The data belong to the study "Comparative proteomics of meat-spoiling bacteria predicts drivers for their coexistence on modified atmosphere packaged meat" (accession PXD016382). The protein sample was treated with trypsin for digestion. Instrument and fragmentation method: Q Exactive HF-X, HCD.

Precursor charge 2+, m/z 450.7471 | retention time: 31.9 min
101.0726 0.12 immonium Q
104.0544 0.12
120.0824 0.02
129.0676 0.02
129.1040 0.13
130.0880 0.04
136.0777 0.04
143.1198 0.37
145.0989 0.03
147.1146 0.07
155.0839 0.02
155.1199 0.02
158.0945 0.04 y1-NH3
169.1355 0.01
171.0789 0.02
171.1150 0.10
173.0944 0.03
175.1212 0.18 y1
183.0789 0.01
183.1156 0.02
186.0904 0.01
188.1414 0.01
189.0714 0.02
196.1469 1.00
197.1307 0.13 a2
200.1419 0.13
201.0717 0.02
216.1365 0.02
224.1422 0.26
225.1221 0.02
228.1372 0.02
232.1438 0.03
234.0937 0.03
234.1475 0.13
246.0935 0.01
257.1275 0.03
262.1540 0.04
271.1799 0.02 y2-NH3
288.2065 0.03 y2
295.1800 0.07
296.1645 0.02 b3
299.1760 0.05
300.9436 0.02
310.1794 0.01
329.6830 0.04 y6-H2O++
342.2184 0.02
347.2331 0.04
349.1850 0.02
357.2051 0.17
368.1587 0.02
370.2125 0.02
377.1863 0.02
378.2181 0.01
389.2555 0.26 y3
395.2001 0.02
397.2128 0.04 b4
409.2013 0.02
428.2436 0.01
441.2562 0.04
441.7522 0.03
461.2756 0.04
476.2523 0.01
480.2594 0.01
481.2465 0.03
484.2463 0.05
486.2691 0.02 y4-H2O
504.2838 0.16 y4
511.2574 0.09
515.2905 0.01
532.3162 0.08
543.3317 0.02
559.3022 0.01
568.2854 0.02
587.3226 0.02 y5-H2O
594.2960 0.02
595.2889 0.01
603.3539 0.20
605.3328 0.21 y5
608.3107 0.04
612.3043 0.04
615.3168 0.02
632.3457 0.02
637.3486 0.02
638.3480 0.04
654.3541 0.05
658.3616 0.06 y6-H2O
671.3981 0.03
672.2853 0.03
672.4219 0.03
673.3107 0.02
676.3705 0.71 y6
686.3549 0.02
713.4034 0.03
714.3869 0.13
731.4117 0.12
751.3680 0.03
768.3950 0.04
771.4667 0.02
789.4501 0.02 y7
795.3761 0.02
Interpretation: [Gln->pyro-Glu]-QIATDTIR
Match probability: 99%
Modifications: cyclisation to pyroglutamate on the N-terminus
Monoisotopic mass: 899.4712 Da
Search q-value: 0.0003
Precursor neutral mass: 899.480 Da
Likely co-fragmented peptide: GLQAANISK [z=2] - 147.1146 is y1; 171.1150 is b2; 234.1475 is y2; 299.1760 is b3; 347.2331 is y3; 370.2125 is b4; 461.2756 is y4; 532.3162 is y5; 603.3539 is y6; 731.4117 is y7